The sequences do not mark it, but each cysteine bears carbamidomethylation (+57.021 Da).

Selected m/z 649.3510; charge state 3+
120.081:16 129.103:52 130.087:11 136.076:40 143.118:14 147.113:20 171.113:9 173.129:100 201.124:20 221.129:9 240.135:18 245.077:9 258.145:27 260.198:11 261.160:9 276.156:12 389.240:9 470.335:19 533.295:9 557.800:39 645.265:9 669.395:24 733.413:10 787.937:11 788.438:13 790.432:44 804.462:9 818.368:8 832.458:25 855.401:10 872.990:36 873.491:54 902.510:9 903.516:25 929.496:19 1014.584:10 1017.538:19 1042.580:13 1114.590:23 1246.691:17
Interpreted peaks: none made
Suggested sequence: no reliable match

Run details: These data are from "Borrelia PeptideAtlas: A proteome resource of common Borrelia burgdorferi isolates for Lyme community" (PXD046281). The sample analysed here came from Borreliella burgdorferi. Sample conditions: run type: fraction series; strain: B31-5A4; extract: total proteome, high pH reversed-phase fractionation; fraction: fraction 1.